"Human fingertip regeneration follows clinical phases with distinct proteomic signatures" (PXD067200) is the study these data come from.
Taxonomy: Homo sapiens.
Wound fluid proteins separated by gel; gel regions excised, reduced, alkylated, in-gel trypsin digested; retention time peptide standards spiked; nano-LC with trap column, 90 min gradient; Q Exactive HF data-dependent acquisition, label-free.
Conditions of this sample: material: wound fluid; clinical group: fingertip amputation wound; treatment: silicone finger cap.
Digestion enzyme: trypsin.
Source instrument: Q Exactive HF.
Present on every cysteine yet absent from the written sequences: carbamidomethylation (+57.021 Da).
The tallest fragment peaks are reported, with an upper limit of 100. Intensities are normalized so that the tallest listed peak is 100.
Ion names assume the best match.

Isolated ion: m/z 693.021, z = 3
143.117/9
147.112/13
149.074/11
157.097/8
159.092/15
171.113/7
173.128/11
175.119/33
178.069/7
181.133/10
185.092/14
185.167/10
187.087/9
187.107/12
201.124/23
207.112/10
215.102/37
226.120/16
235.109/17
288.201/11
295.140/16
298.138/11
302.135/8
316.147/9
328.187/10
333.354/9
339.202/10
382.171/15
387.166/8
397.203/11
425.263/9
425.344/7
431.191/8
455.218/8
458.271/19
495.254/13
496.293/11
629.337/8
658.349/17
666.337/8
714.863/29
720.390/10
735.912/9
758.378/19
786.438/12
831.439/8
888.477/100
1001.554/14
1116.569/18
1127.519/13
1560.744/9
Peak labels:
- internal SP-CO, 157.097
- internal LS-CO, 173.128
- y1+, 175.119
- internal SP, 185.092
- a2+, 187.107
- internal LS, 201.124
- internal SF-CO, 207.112
- b2+, 215.102
- internal SF, 235.109
- y2+, 288.201
- internal DLS-H2O, 298.138
- internal DLS, 316.147
- b3+, 328.187
- b4-H2O+, 397.203
- y3+, 425.263
- y4+, 496.293
- y12++, 666.337
- y13++, 714.863
- y6+, 720.390
- y14++, 758.378
- y8+, 888.477
- y9+, 1001.554
- y10+, 1116.569
Peptide call: VDLSFSPSQS(+27.99)LPASHAHLR
Chance of being right: 75%
Other candidates: VDLSFSPS(+27.99)QSLPASHAHLR, 15%
The doubt is over which residue is modified.
Source protein: Alpha-2-macroglobulin (A2M, P01023); Species: Homo sapiens